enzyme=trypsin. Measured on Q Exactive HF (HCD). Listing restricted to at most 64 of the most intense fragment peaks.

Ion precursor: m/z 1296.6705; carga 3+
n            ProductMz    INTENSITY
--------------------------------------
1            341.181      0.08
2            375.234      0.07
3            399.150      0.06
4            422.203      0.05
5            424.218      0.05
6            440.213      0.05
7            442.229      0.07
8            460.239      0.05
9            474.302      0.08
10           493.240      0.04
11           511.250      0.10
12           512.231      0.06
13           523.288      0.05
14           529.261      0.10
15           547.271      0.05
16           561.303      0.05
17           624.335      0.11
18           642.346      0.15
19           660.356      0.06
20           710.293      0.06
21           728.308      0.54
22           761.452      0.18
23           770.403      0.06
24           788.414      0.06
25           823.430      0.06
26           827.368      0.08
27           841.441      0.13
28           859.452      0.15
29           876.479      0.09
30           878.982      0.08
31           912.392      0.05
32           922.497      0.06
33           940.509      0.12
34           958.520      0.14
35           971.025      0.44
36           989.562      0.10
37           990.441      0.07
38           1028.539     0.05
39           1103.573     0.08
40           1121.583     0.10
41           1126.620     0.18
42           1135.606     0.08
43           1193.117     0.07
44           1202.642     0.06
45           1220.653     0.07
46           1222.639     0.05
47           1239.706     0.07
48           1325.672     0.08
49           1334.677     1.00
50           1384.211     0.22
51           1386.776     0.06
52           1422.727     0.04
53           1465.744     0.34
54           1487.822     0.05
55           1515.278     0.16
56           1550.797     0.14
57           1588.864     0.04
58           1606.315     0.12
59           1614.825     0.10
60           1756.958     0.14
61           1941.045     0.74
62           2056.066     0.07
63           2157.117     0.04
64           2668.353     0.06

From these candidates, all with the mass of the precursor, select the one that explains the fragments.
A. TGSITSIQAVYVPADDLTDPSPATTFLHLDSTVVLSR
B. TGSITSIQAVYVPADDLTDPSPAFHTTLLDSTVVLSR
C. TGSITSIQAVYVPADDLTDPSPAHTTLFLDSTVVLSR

Final answer: A, TGSITSIQAVYVPADDLTDPSPATTFLHLDSTVVLSR.

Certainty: 0.99
Assigned peaks:
* 375.234 = y3
* 474.302 = y4
* 761.452 = y7
* 876.479 = y8
* 989.562 = y9
* 1126.620 = y10
* 1239.706 = y11
* 1386.776 = y12
* 1487.822 = y13
* 1588.864 = y14
* 1756.958 = y16
* 878.982 = y16²⁺
* 922.497 = y17²⁺
* 1941.045 = y18
* 971.025 = y18²⁺
* 2056.066 = y19
* 1028.539 = y19²⁺
* 2157.117 = y20
* 1135.606 = y21²⁺
* 1193.117 = y22²⁺
* 2668.353 = y25
* 1334.677 = y25²⁺
* 1384.211 = y26²⁺
* 1465.744 = y27²⁺
* 1515.278 = y28²⁺
* 1550.797 = y29²⁺
* 1614.825 = y30²⁺
* 460.239 = b5
* 547.271 = b6
* 660.356 = b7
* 788.414 = b8
* 859.452 = b9
* 958.520 = b10
* 1121.583 = b11
* 1220.653 = b12
* 1325.672 = y25-H2O²⁺
* 1606.315 = y30-NH3²⁺
* 341.181 = b4-H2O
* 442.229 = b5-H2O
* 529.261 = b6-H2O
* 642.346 = b7-H2O
* 770.403 = b8-H2O
* 841.441 = b9-H2O
* 940.509 = b10-H2O
* 1103.573 = b11-H2O
* 1202.642 = b12-H2O
* 399.150 = internal PADD
* 512.231 = internal PADDL